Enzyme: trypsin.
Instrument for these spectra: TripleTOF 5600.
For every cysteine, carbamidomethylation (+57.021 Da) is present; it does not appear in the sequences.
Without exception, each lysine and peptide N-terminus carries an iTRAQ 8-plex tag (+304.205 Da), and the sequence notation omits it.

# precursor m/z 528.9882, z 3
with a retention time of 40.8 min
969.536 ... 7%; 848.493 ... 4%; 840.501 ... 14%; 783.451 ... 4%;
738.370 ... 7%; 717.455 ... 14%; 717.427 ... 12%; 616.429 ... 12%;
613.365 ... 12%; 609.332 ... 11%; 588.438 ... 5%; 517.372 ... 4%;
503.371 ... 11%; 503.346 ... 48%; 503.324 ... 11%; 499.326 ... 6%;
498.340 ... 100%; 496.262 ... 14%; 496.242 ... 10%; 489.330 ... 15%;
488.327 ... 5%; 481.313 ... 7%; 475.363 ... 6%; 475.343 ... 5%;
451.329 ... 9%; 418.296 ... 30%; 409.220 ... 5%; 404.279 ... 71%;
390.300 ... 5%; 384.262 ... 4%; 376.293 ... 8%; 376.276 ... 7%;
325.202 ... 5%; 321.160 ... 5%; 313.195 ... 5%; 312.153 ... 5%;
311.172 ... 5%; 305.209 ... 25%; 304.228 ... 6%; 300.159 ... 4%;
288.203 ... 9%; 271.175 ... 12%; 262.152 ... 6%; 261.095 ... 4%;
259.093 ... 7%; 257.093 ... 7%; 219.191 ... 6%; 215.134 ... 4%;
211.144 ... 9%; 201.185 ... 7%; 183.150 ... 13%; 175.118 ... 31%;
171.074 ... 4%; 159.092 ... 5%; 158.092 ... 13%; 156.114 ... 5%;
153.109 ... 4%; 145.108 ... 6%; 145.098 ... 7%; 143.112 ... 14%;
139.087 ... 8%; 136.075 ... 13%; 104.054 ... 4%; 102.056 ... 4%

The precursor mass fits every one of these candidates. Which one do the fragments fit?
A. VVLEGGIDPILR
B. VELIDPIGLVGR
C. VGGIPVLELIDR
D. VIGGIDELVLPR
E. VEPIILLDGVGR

VVLEGGIDPILR, listed as A.

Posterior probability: 0.99
Peak labels: {"immonium E": 102.056, "y1-NH3": 158.092, "y1": 175.118, "PI-CO internal": 183.150, "PI internal": 211.144, "y2-NH3": 271.175, "y2": 288.203, "tag ion": 305.209, "a1": 376.293, "y3-NH3": 384.262, "b1": 404.279, "a2": 475.363, "y4-NH3": 481.313, "y4": 498.340, "b2": 503.346, "a3": 588.438, "y5": 613.365, "b3": 616.429, "y8": 840.501, "y9": 969.536}